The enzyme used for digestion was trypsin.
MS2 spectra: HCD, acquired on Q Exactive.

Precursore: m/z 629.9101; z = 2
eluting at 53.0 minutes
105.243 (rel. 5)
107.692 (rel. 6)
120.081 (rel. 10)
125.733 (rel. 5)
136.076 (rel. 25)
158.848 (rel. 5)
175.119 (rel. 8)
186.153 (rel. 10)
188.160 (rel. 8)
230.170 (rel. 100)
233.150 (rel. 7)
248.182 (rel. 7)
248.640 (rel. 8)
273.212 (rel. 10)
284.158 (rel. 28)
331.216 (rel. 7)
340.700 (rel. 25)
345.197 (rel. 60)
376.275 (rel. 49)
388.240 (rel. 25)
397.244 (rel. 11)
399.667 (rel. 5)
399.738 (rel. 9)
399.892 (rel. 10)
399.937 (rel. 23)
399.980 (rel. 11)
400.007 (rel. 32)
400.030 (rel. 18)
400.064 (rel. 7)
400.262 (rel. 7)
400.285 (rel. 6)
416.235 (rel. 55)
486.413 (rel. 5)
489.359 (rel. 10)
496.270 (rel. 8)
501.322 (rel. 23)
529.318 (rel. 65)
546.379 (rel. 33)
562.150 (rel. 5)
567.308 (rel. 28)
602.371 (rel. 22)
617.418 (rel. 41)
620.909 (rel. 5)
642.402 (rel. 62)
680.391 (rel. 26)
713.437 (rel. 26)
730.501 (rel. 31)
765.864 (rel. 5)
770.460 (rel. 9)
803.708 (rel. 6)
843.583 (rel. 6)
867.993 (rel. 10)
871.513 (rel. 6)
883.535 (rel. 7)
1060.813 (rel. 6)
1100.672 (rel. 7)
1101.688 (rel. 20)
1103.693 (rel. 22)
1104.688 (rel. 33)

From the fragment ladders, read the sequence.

Neutral precursor mass: 1257.806 Da, from m/z 629.9101 at charge 2+.

Reading from the C-terminal end, the y series starts at water plus a proton (19.018):
y1 376.275: +357.257 = K(+229.16)
y2 489.359: +113.084 = L/I
y3 546.379: +57.020 = G
y4 617.418: +71.039 = A
y5 730.501: +113.083 = L/I
y6 843.583: +113.082 = L/I
From the end of the y ladder to the whole peptide (MH+): 415.23 = maybe W, or A + D, or E + G, after taking off the terminal +229.16; order not shown

b series, read from the N-terminus, beginning at a proton (1.007):
b1 345.197: +344.190 = D with the terminal +229.16
b2 416.235: +71.038 = A
b3 529.318: +113.083 = L/I
b4 642.402: +113.084 = L/I
b5 713.437: +71.035 = A
b6 770.460: +57.023 = G
b7 883.535: +113.075 = L/I
Last b ion to MH+ minus water: 357.27 = K(+229.16)

For the matched peptide, [TMT6plex]-DALLAGLK[TMT6plex], the calculated mass is 1257.806 Da. Caveat: nothing in these steps tells L from I.

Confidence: confident, 99%
Identified fragments: 376.275 is y1+; 489.359 is y2+; 546.379 is y3+; 617.418 is y4+; 730.501 is y5+; 843.583 is y6+; 345.197 is b1+; 416.235 is b2+; 529.318 is b3+; 642.402 is b4+; 713.437 is b5+; 770.460 is b6+; 883.535 is b7+; 388.240 is a2+; 501.322 is a3+; 620.909 is p-H2O++; 230.170 is tag ion